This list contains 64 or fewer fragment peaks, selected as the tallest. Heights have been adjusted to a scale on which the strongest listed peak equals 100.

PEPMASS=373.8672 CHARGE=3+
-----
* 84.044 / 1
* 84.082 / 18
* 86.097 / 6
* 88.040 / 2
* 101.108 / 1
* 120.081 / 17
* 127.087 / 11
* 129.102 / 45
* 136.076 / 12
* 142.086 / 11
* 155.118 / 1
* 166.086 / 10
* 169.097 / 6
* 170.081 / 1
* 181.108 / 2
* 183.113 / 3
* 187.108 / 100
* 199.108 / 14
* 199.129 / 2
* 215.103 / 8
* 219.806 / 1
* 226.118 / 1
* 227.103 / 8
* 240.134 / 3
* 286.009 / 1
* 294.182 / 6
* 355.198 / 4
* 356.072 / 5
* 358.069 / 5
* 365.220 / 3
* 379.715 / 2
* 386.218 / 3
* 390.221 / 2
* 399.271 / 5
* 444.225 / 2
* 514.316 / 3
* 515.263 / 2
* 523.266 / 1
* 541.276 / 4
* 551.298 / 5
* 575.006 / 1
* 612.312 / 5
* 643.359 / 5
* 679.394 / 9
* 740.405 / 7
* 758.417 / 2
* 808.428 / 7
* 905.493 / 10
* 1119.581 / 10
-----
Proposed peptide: DVPEKWAKF
Confidence: almost certain, 99%
Modified residues: none
Precursor error: +3.3 ppm
Explained intensity: 67%
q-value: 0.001
Protein: Rho-associated protein kinase 2 (ROCK2, O75116)
Protein positions: 185-193
Residues the ladder does not order: D1-V2
Matched peaks:
-----
* 84.044 / 1 E-H2O immonium
* 84.082 / 18 K-NH3 immonium
* 86.097 / 6 ?
* 88.040 / 2 a1
* 101.108 / 1 K immonium
* 120.081 / 17 F immonium
* 127.087 / 11 ?
* 129.102 / 45 ?
* 136.076 / 12 ?
* 142.086 / 11 ?
* 155.118 / 1 ?
* 166.086 / 10 y1
* 169.097 / 6 ?
* 170.081 / 1 ?
* 181.108 / 2 ?
* 183.113 / 3 y3(2+)
* 187.108 / 100 a2
* 199.108 / 14 internal-PE-CO
* 199.129 / 2 ?
* 215.103 / 8 b2
* 219.806 / 1 ?
* 226.118 / 1 ?
* 227.103 / 8 internal-PE
* 240.134 / 3 ?
* 286.009 / 1 ?
* 294.182 / 6 y2
* 355.198 / 4 internal-PEK
* 356.072 / 5 ?
* 358.069 / 5 ?
* 365.220 / 3 y3
* 379.715 / 2 ?
* 386.218 / 3 internal-KWA
* 390.221 / 2 ?
* 399.271 / 5 ?
* 444.225 / 2 internal-EKW
* 514.316 / 3 internal-KWAK
* 515.263 / 2 internal-EKWA
* 523.266 / 1 ?
* 541.276 / 4 internal-PEKW
* 551.298 / 5 y4
* 575.006 / 1 ?
* 612.312 / 5 internal-PEKWA
* 643.359 / 5 ?
* 679.394 / 9 y5
* 740.405 / 7 internal-PEKWAK
* 758.417 / 2 ?
* 808.428 / 7 y6
* 905.493 / 10 y7
* 1119.581 / 10 p
-----

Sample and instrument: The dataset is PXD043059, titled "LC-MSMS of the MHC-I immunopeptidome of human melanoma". Taxon: Homo sapiens. Conditions of this sample: extract: MHC class I immunoprecipitated peptides. There was no protease digestion in this experiment. Spectra from orbitrap.